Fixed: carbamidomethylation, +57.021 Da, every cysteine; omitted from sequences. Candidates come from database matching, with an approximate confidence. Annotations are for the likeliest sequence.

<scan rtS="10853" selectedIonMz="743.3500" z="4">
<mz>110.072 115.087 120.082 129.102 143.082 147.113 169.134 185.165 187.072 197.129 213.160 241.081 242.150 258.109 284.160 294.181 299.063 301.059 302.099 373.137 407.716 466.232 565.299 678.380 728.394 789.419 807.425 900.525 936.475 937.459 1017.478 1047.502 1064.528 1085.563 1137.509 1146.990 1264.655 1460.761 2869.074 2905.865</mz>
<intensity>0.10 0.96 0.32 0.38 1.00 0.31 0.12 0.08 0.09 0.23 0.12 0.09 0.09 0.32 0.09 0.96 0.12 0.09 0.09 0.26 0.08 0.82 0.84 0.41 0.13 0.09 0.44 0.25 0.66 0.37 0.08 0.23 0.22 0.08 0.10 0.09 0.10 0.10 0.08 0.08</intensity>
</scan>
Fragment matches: y1 at 147.11, y2 at 294.18, y4 at 466.23, y5 at 565.30, y6 at 678.38, y7 at 807.43, y8 at 936.48, y9 at 1064.53, y11 at 1264.66, y13 at 1460.76, b2 at 143.08, b3 at 258.11, b4 at 373.14, b19++ at 1017.48, y1-H2O at 129.10, y7-H2O at 789.42, y9-NH3 at 1047.50, b21-H2O++ at 1137.51, a2 at 115.09, internal-PV-CO at 169.13, internal-IV-CO at 185.17, internal-AD at 187.07, internal-PV at 197.13, internal-IV at 213.16, internal-IQ at 242.15, internal-PVS at 284.16, internal-ADD at 302.10, immonium H at 110.07, immonium F at 120.08
Suggested sequence: AADDPENGERESHTPVSIQEEIVGDFK with an M+1 precursor
Probability: 0.50
Alternatives: AADDPEN(deam)GERESHTPVSIQEEIVGDFK (prob. 0.40)
The 1 Da shift has two readings: isotope or deamidation.
Species: Homo sapiens

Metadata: The sample originates from Homo sapiens. Cleavage enzyme: trypsin. MS/MS fragmentation: HCD.